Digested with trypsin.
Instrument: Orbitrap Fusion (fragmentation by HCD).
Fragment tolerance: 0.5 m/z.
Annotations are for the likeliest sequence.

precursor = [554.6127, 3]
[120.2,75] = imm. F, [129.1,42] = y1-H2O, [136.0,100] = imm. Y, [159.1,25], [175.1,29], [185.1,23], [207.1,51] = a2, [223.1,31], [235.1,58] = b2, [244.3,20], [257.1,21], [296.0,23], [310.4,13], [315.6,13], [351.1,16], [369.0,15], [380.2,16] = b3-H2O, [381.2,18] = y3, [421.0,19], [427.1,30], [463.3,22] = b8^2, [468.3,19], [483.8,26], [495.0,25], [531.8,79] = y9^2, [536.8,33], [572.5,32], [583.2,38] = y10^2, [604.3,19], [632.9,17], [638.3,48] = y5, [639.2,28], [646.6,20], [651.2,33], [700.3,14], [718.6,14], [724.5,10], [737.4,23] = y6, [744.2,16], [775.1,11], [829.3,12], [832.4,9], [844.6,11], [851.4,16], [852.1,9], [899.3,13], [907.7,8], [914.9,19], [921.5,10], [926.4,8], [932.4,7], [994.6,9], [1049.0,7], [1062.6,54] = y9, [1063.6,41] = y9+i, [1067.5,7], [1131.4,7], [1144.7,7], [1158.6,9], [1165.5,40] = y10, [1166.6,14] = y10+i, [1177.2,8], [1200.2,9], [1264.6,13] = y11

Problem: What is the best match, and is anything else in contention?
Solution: FSYVCPDLVKEFSK - very strong, 99%

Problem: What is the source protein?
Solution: Actin-related protein 3-A (actr3-a, Q801P7), residues 231 to 244; number of other genes with the same peptide: 1.

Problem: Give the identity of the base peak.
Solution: What appears at m/z 136.0 is imm. Y, namely the immonium ion of tyrosine.

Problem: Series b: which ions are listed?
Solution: b2 and b8.